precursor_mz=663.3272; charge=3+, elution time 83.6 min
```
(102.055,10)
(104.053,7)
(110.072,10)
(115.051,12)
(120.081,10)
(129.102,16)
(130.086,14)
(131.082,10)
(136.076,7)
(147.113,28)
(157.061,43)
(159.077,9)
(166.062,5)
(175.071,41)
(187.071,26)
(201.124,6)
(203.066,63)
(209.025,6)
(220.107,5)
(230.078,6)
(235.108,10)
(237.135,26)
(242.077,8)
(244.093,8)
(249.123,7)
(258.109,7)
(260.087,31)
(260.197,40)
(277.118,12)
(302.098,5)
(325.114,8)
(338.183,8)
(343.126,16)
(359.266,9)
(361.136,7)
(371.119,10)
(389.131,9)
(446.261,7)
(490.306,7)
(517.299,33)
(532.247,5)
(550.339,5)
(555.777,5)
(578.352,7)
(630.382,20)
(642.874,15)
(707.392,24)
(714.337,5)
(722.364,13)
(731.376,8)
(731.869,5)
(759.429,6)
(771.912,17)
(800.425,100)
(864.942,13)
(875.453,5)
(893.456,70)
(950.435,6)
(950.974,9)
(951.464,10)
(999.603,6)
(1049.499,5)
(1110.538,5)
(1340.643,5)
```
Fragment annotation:
y1 147.113
y2 260.197
y3 359.266
y4 490.306
y10(2+) 578.352
y11(2+) 642.874
y12(2+) 707.392
y13(2+) 771.912
y14(2+) 800.425
y15(2+) 864.942
y16(2+) 893.456
y17(2+) 950.974
b2 203.066
b3 260.087
b4 389.131
y1-18 129.102
y1-17 130.086
b3-18 242.077
b4-18 371.119
a2 175.071
a4 361.136
int. GE-28 159.077
int. GE 187.071
int. GEG 244.093
int. DGE 302.098
imm. E 102.055
imm. M 104.053
Candidates, best first: {"SDGEGEEERPVEALMVLK": "99%"}
Calculated monoisotopic mass: 1986.9568 Da
Precursor mass error: +1.5 ppm
Intensity explained: 62%
Order not fixed by the main ion series: R9-L14

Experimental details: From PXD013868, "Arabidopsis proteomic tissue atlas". The sample was prepared from Arabidopsis thaliana. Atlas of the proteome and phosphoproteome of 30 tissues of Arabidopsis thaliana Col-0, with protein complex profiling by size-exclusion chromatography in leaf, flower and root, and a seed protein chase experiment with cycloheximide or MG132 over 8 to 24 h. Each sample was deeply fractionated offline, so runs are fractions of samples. Sample conditions: strain: Columbia-0; genotype: wild type. The digestion used trypsin. Setup: Q Exactive HF, HCD.